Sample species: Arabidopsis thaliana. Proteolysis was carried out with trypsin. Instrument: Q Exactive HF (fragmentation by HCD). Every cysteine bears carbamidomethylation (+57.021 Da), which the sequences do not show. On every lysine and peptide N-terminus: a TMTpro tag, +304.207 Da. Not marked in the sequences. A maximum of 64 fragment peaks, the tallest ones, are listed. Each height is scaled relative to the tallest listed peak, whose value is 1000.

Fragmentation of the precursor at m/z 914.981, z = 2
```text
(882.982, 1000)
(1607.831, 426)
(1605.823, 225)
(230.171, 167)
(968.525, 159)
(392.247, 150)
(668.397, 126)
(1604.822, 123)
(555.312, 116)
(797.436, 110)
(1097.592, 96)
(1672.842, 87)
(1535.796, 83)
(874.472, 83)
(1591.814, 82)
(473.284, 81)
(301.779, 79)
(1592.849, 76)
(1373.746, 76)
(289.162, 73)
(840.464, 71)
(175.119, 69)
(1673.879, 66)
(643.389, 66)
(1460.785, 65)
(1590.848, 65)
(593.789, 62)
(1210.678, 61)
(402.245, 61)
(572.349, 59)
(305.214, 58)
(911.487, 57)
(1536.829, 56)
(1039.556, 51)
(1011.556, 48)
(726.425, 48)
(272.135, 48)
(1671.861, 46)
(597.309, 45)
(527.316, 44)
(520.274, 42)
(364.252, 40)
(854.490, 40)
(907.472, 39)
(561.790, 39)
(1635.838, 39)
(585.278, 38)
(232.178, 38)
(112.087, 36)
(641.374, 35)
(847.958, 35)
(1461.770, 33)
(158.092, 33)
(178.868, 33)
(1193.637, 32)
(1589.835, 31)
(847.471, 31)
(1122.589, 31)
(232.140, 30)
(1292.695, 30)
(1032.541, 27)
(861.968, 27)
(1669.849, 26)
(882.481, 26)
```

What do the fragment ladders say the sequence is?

Precursor m/z 914.981, charge 2+, neutral mass 1827.947 Da.

y ladder, read from the C-terminal end, beginning with water plus a proton (19.018):
y1 175.119: +156.101 = R
y2 232.140: +57.021 = G
y3 289.162: +57.022 = G
y4 402.245: +113.083 = L/I
y5 473.284: +71.039 = A
y6 572.349: +99.065 = V
y7 643.389: +71.040 = A
What remains between the final y ion and the whole peptide (MH+)? 1185.57 = an unread stretch

b series (read from the N-terminus; start 1.007, a proton):
b1 392.247: +391.240 = S with the terminal +304.21
b2 555.312: +163.065 = Y
b3 668.397: +113.085 = L/I
b4 797.436: +129.039 = E
b5 911.487: +114.051 = N

b 911.487 plus y 643.389 differs from the neutral mass plus two protons by 275.09 = a gap consistent with M(+15.99) + Q

Result: SYLEN[275.09]AVALGGR, incomplete where a mass is shown. L = Leu or Ile.

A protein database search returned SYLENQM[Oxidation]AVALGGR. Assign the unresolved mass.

The gap of 275.09 is QM[Oxidation], calculated 275.094.
Total: 1827.947 Da calculated, 1827.947 Da from the precursor.

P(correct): 99%
Peak labels:
m/z 175.119: y1+
m/z 232.140: y2+
m/z 289.162: y3+
m/z 402.245: y4+
m/z 473.284: y5+
m/z 572.349: y6+
m/z 643.389: y7+
m/z 392.247: b1+
m/z 555.312: b2+
m/z 668.397: b3+
m/z 797.436: b4+
m/z 911.487: b5+
m/z 158.092: y1-NH3+
m/z 272.135: y3-NH3+
m/z 726.425: y8-CH4SO+
m/z 854.490: y9-CH4SO+
m/z 968.525: y10-CH4SO+
m/z 1590.848: b13-CH4SO+
m/z 364.252: a1+
m/z 527.316: a2+
m/z 882.982: precursor-CH4SO++
m/z 112.087: immonium R-NH3
m/z 305.214: intact tag